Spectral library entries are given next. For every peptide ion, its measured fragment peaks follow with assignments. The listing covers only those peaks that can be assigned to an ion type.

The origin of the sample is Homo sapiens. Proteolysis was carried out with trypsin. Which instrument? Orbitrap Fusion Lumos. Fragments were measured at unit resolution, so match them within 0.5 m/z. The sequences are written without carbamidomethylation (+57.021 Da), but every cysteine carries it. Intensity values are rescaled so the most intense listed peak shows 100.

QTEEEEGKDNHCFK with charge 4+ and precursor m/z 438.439
147.06 48 y1
294.17 36 y2
454.25 96 y3
541.60 80 y13 3+
567.95 66 y9 2+
591.29 59 y4
705.49 36 y5
803.06 16 b13 2+ or y13-H2O 2+
820.31 100 y6
821.39 19 y6 iso1
948.44 15 y7
1005.35 13 y8
Est. probability: 99%

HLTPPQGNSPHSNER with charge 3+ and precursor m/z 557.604
175.16 8 y1
223.16 35 a2
251.12 37 b2
321.63 12 y5 2+
352.13 17 b3
370.31 13 y6 2+
505.17 17 y4
551.65 11 precursor-H2O 3+
563.67 9 y10 2+
611.93 32 y11 2+
642.29 7 y5
660.46 100 y12 2+
711.05 23 y13 2+
731.42 6 b7
739.28 21 y6
740.32 11 y6 iso1
767.43 6 y14 2+
826.31 6 y7
932.38 3 b9
940.41 4 y8
997.29 12 y9
998.41 6 y9 iso1
1125.51 4 y10
1222.51 19 y11
1223.44 8 y11 iso1
Est. probability: 99%